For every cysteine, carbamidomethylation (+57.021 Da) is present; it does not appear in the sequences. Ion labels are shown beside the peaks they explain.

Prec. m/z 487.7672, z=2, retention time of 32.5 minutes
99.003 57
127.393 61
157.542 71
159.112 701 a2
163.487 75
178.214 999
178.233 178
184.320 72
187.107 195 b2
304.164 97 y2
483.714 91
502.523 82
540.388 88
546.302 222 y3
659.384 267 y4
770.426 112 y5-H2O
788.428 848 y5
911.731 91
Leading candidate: SVELK[+114.0429]ER, 99%
PTMs: a diglycine remnant of ubiquitin on K5
Mass error: +0.6 ppm
Cleavages seen: 4 of 6
Protein: Ankyrin repeat and LEM domain-containing protein 2 (ANKLE2, Q86XL3)
Organism: Homo sapiens
Order not shown by the fragments: S1-V2, E6-R7

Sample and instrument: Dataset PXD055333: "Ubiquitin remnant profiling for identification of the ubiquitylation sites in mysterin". Organism of origin: Homo sapiens. Recorded for this sample: strain: HEK293T; material: cells; extract: K-ε-GG ubiquitin remnant peptide enrichment. The proteins underwent trypsin digestion. Fragment spectra were generated by HCD and measured on Orbitrap Fusion Lumos.